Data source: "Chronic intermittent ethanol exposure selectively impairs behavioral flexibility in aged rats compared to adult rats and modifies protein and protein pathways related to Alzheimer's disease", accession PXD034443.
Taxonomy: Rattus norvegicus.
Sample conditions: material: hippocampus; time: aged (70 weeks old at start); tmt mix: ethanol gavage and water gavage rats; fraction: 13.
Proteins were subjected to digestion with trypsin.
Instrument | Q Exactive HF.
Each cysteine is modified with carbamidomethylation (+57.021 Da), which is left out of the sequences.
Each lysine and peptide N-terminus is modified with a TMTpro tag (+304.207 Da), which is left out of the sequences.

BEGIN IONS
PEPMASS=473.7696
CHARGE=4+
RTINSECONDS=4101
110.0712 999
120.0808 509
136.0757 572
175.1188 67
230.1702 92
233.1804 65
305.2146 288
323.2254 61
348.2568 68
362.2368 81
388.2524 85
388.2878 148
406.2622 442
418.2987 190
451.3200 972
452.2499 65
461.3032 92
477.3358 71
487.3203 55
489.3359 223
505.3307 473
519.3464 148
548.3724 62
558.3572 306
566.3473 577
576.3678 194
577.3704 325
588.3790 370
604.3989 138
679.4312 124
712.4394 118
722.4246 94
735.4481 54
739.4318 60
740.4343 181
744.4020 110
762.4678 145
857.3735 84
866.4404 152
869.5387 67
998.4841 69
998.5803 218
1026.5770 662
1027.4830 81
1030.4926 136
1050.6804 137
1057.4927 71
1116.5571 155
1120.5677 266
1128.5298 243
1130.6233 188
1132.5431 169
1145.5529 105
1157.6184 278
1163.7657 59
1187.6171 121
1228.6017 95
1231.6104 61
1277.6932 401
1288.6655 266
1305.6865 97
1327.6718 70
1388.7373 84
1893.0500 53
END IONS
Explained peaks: imm(H) 110.0712, imm(F) 120.0808, cleaved tag 305.2146, b(1) 406.2622, y(1) 451.3200, a(2) 477.3358, b(2)-H2O 487.3203, b(2) 505.3307, y(2) 588.3790, b(3) 604.3989, y(3) 735.4481, b(5) 762.4678, a(7) 998.5803, b(7) 1026.5770, b(8) 1157.6184, y(7) 1187.6171, y(8) 1288.6655
Putative peptide: TVVTGIEMFHK with a sodium ion in place of a proton (+21.982 Da); the site is not settled
Est. probability: 90%
Not ruled out: none in contention
Species: Rattus norvegicus | Precursor neutral mass: 1891.049 Da